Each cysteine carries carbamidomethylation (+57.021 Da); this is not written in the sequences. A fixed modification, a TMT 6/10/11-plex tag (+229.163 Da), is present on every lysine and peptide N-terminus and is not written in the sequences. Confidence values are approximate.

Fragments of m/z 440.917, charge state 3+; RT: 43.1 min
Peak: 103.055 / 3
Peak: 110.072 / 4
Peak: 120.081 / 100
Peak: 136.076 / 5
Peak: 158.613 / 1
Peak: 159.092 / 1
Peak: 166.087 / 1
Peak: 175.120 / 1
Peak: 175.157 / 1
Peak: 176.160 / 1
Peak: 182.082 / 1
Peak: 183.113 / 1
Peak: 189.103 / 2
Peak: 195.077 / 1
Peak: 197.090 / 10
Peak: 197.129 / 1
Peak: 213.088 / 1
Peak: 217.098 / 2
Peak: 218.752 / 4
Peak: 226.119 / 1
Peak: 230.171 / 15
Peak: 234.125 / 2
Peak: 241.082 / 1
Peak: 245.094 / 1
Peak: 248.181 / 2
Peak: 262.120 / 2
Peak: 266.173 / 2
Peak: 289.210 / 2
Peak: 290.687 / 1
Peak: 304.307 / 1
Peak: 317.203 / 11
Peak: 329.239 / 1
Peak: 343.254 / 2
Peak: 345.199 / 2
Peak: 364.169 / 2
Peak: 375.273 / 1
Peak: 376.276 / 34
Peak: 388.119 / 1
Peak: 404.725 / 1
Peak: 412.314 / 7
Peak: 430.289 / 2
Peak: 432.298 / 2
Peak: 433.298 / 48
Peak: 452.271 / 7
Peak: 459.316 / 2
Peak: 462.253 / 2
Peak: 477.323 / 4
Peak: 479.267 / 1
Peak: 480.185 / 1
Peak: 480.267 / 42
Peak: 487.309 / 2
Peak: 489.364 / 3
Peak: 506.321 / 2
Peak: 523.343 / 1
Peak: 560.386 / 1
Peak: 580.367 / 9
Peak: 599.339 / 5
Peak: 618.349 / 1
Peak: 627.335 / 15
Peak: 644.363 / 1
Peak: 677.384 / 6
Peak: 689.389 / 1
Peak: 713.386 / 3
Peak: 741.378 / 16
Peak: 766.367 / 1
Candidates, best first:
- SYFNFGK (prob. 0.99)
Elemental formula: C58[13C]8H95N11[15N]2O15
Bond coverage: 6 of 6
From protein: Transmembrane protein 87A (Predicted) (Tmem87a, A6HPI7)
Neutral mass: 1319.729 Da
Order not fixed by the main ion series: none
Fragment ions:
120.081 immonium F
136.076 immonium Y
230.171 whole tag
234.125 internal FN-CO
262.120 internal FN
289.210 a1
290.687 y3++
317.203 b1
376.276 y1
433.298 y2
452.271 a2
462.253 b2-H2O
480.267 b2
580.367 y3
599.339 a3
627.335 b3
677.384 y4-NH3
713.386 a4
741.378 b4

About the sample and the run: Origin (species): Rattus norvegicus. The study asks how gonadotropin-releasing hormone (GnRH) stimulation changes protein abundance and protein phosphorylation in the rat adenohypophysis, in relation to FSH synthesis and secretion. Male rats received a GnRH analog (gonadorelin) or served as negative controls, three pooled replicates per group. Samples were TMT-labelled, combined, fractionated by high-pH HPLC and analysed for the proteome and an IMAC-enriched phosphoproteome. Sample conditions: material: adenohypophysis; multiplexed conditions: negative control and GnRH (gonadorelin) treated. Digestion was done with trypsin. The measurements used Q Exactive HF as the mass spectrometer and HCD for fragmentation.